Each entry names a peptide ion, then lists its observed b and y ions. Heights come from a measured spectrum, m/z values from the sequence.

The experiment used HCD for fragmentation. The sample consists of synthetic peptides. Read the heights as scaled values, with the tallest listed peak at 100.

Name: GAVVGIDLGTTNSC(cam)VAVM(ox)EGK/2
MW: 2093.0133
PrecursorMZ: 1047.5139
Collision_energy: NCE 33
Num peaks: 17
129.066 6 b2
147.113 10 y1
204.134 16 y2
228.134 100 b3
327.203 20 b4
333.177 13 y3
384.224 33 b5
480.212 58 y4
497.308 10 b6
579.281 29 y5
612.335 9 b7
650.318 50 y6
725.419 4 b8
749.386 15 y7
782.441 5 b9
1369.609 11 y13
1761.851 5 b18

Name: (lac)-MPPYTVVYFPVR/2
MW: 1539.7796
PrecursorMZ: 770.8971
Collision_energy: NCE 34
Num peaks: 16
175.119 16 y1
204.069 3 b1
301.122 10 b2
371.240 14 y3
398.174 1 b3
518.309 18 y4
561.238 1 b4
620.840 9 y10++
669.366 100 y11++
681.372 37 y5
780.440 49 y6
879.509 32 y7
980.556 56 y8
1143.620 37 y9
1240.672 94 y10
1337.725 10 y11

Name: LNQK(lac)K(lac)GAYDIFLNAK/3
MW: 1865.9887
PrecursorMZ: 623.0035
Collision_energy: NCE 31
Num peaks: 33
147.113 30 y1
218.150 17 y2
228.134 12 b2
278.658 1 b4++
296.676 1 y5++
332.193 27 y3
353.218 5 y6++
356.193 13 b3
378.716 11 b5++
407.227 16 b6++
442.745 2 b7++
445.277 35 y4
492.263 7 y8++
556.309 25 b4
581.791 1 b9++
592.345 56 y5
656.351 3 y11++
705.429 100 y6
711.867 1 b11++
756.425 10 b5
768.409 2 b12++
813.446 18 b6
820.456 42 y7
825.430 1 b13++
860.949 1 b14++
884.484 11 b7
983.520 17 y8
1047.547 2 b8
1054.557 2 y9
1111.578 6 y10
1162.574 4 b9
1311.694 1 y11
1422.726 1 b11

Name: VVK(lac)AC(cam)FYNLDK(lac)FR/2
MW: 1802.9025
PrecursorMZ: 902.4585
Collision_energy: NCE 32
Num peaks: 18
175.119 100 y1
199.144 24 b2
322.187 12 y2
399.260 36 b3
470.297 16 b4
470.733 16 b7++
522.303 27 y3
587.798 10 y8++
637.330 25 y4
750.414 4 y5
803.390 4 y11++
852.924 1 y12++
864.457 29 y6
1027.521 19 y7
1054.503 4 b8
1174.589 20 y8
1282.614 2 b10
1334.620 2 y9

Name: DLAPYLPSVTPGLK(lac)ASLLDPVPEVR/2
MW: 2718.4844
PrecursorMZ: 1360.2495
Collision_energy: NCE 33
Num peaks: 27
175.119 5 y1
229.118 9 b2
274.187 10 y2
300.155 6 b3
397.208 7 b4
403.230 1 y3
500.283 14 y4
560.271 8 b5
599.351 1 y5
673.356 5 b6
696.404 100 y6
698.396 9 y12++
811.431 4 y7
831.975 2 y15++
882.499 1 y16++
924.515 3 y8
956.509 1 b9
1037.599 2 y9
1124.631 5 y10
1195.668 6 y11
1395.784 3 y12
1508.868 1 y13
1565.890 2 y14
1662.943 14 y15
1763.990 5 y16
1863.059 1 y17
1950.091 1 y18

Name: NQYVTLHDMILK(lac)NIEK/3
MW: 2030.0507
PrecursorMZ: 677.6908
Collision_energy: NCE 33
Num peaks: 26
147.113 35 y1
243.109 90 b2
276.155 34 y2
352.203 18 y5++
389.239 17 y3
406.172 33 b3
408.745 13 y6++
486.233 6 b8++
503.282 52 y4
606.288 12 b5
656.850 95 y10++
703.398 71 y5
713.392 23 y11++
763.916 65 y12++
813.450 54 y13++
816.483 100 y6
894.982 56 y14++
929.567 45 y7
1060.607 53 y8
1102.499 4 b9
1175.634 97 y9
1215.583 5 b10
1312.693 52 y10
1425.777 7 y11
1526.825 12 y12
1642.826 5 b13

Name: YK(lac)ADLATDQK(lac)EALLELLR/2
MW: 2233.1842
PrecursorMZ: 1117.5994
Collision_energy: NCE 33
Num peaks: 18
175.119 100 y1
288.203 14 y2
364.187 52 b2
401.287 15 y3
435.224 27 b3
530.330 13 y4
550.251 16 b4
643.414 16 y5
663.335 9 b5
827.535 19 y7
956.578 14 y8
1030.544 31 b17++
1156.694 8 y9
1284.752 14 y10
1399.779 22 y11
1500.827 32 y12
1571.864 22 y13
1684.948 9 y14

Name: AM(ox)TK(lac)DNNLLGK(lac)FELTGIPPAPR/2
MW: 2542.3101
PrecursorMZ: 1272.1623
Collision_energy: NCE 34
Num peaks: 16
175.119 6 y1
219.080 3 b2
272.172 10 y2
320.127 4 b3
440.262 6 y4
520.244 5 b4
537.314 100 y5
707.420 6 y7
808.468 6 y8
921.552 6 y9
976.440 3 b8
1050.594 5 y10
1197.663 12 y11
1397.779 4 y12
1454.800 16 y13
1567.884 11 y14

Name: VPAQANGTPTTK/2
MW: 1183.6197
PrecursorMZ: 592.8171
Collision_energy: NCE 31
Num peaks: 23
147.113 17 y1
197.128 21 b2
248.160 8 y2
268.166 8 b3
349.208 3 y3
395.209 1 y8++
396.224 7 b4
446.261 31 y4
459.238 7 y9++
467.261 3 b5
494.757 1 y10++
543.283 100 y11++
547.309 6 y5
581.304 1 b6
604.330 7 y6
638.326 1 b7
718.373 15 y7
739.373 4 b8
789.410 25 y8
917.469 15 y9
937.474 1 b10
988.506 29 y10
1085.559 7 y11

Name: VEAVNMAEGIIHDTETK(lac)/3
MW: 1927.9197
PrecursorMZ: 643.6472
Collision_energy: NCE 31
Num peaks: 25
110.071 40 y1++
229.118 100 b2
300.155 26 b3
399.224 8 b4
458.225 4 y7++
513.267 6 b5
514.767 1 y8++
543.277 12 y9++
607.799 1 y10++
665.299 8 y5
690.335 2 b13++
708.837 10 y12++
765.859 3 y13++
802.358 30 y6
815.393 11 y14++
844.387 2 b8
850.912 14 y15++
915.433 17 y16++
915.442 17 y7
1014.492 6 b10
1028.526 5 y8
1085.547 13 y9
1214.590 6 y10
1285.627 7 y11
1416.667 3 y12